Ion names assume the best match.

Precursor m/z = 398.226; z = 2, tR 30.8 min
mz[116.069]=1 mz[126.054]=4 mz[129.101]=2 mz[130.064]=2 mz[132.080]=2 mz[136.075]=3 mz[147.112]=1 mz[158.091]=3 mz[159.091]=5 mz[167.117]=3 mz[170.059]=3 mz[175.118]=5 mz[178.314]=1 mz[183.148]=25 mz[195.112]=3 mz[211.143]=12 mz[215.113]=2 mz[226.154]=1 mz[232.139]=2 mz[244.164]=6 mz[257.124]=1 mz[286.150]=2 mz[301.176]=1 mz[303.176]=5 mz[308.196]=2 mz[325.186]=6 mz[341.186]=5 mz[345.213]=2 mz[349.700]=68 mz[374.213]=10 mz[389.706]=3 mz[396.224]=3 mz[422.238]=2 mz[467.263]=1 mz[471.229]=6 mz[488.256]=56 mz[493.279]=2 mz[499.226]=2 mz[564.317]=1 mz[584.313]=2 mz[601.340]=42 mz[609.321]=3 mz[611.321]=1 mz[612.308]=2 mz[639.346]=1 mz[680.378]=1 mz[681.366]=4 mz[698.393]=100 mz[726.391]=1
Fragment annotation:
- 698.39: y7
- 349.70: y7++
- 488.26: y5
- 601.34: y6
- 183.15: int. PL-CO
- 211.14: int. PL
- 374.21: y4
- 325.19: int. PLN
- 471.23: y5-NH3
- 303.18: y3
- 175.12: y1
- 341.19: y7-NH3++
- 681.37: y7-NH3
- 158.09: y1-NH3
- 195.11: b2
- 396.22: int. PLNA
- 167.12: a2
- 584.31: y6-NH3
- 215.11: y2-NH3
- 308.20: b3
- 422.24: b4
- 232.14: y2
- 286.15: y3-NH3
- 493.28: b5
- 467.26: int. PLNAA
- 257.12: int. NAA
- 564.32: b6
- 301.18: y6++
Match: PPLNAAGR
Posterior probability: 99%
Other candidates: none found
Calculated monoisotopic mass: 794.4399 Da
Explained intensity: 88%
Measured neutral mass: 794.437 Da
Termini: one end was not made by the enzyme
Order not shown by the fragments: none

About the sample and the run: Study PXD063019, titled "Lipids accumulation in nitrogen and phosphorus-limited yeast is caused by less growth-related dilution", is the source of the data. Species in the dataset: Yarrowia lipolytica and Rhodotorula toruloides. Sample conditions: strain: IFO0880; material: cells; method: label-free data-dependent acquisition, Orbitrap Fusion Lumos. Protein digestion was performed with trypsin. For these spectra the fragmentation method was HCD.